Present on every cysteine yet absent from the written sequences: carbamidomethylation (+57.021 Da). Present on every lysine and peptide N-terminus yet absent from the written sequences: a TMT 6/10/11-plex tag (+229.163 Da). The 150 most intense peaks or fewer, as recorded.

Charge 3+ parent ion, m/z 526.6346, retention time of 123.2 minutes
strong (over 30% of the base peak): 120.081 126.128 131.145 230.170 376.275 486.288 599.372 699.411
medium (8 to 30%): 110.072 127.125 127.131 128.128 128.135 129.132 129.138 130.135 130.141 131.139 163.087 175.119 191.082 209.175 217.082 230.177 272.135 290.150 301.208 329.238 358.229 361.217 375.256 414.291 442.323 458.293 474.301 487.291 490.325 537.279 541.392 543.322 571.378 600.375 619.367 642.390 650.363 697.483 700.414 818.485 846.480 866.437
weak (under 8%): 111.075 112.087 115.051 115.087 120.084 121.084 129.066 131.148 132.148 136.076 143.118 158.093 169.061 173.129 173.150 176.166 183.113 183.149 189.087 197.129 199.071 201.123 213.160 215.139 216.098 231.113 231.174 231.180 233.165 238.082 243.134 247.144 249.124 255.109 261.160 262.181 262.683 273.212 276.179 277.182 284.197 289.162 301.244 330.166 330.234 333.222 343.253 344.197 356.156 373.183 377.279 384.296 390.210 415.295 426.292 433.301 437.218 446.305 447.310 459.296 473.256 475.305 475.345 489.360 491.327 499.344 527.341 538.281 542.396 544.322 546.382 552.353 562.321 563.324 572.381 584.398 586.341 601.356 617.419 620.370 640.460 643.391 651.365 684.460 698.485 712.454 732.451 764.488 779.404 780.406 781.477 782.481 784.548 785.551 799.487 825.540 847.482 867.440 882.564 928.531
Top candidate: AGQLLSELFTNR
Confidence in the match: 80%
Runners-up: AGQLISELFTNR [20%]
These differ only by I and L, which have the same mass.
Annotation under the best match: {"131.145": "tag reporter", "486.288": "b3", "120.081": "imm(F)", "599.372": "b4", "126.128": "tag reporter", "230.170": "whole tag", "458.293": "a3", "175.119": "y1", "537.279": "y4", "571.378": "a4", "358.229": "b2", "866.437": "y7", "129.138": "tag reporter", "487.291": "b3 iso1", "650.363": "y5", "129.132": "tag reporter", "301.208": "b1", "128.128": "tag reporter", "130.135": "tag reporter", "127.131": "tag reporter", "600.375": "b4 iso1", "130.141": "tag reporter", "127.125": "tag reporter", "128.135": "tag reporter", "131.139": "tag reporter", "272.135": "y2-NH3", "121.084": "imm(F) iso1", "390.210": "y3", "158.093": "y1-NH3", "867.440": "y7 iso1", "779.404": "y6", "712.454": "b5", "651.365": "y5 iso1", "373.183": "y3-NH3", "289.162": "y2", "330.166": "LSE internal", "799.487": "b6", "572.381": "a4 iso1", "112.087": "imm(R-NH3)", "273.212": "a1", "781.477": "b6-H2O", "538.281": "y4 iso1", "131.148": "tag reporter", "684.460": "a5", "231.174": "whole tag iso1", "782.481": "b6-H2O iso1", "780.406": "y6 iso1", "459.296": "a3 iso1", "132.148": "tag reporter iso1", "928.531": "b7", "330.234": "a2"}

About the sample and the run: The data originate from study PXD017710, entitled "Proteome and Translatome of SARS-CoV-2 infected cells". The sample under study is from Homo sapiens. Digestion: trypsin. The peptide ions were fragmented by HCD; the mass spectrometer was Q Exactive HF.